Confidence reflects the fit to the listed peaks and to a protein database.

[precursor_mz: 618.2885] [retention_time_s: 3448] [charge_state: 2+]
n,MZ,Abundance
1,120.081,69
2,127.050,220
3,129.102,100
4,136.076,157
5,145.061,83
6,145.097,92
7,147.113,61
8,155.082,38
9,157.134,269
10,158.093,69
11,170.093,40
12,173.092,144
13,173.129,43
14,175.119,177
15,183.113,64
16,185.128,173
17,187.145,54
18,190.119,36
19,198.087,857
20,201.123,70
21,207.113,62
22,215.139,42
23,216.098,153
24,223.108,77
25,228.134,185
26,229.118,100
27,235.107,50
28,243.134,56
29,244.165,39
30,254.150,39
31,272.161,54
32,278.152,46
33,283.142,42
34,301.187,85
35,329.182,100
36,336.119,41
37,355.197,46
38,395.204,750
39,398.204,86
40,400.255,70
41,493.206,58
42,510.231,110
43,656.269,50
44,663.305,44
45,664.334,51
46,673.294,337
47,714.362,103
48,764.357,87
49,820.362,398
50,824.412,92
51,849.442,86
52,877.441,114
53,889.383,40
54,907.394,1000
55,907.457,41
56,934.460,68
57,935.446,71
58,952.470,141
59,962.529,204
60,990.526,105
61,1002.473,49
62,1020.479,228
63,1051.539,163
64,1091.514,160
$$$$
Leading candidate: [Carbamyl]-TALSFYDGYR
Chance of being right: 99%
Mods: carbamylation on the N-terminus; Formula: C56H78N14O18; Calculated monoisotopic mass: 1234.5619 Da; Mass error: +0.5 ppm; Observed mass: 1234.562 Da
Peak labels: 120.081 (imm F), 136.076 (imm Y), 145.061 (b1), 157.134 (int. AL-CO), 158.093 (y1-NH3), 173.129 (int. LS-CO), 175.119 (y1), 183.113 (int. LS-H2O), 185.128 (int. AL), 198.087 (b2-H2O), 201.123 (int. LS), 207.113 (int. SF-CO), 216.098 (b2), 235.107 (int. SF), 254.150 (int. ALS-H2O), 272.161 (int. ALS), 301.187 (a3), 329.182 (b3), 336.119 (int. YDG), 395.204 (y3), 398.204 (b4-H2O), 493.206 (y4-NH3), 510.231 (y4), 656.269 (y5-NH3), 673.294 (y5), 820.362 (y6), 889.383 (y7-H2O), 907.394 (y7), 1002.473 (y8-H2O), 1020.479 (y8), 1091.514 (y9)

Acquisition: Taxonomy: Homo sapiens. Experimental condition: clinical group: histologically normal; time: adult; material: monocytes; extract: basic reversed-phase peptide fractionation; method: basic reversed-phase fractionation, LTQ Orbitrap Elite; fraction: 12. Acquired with HCD fragmentation.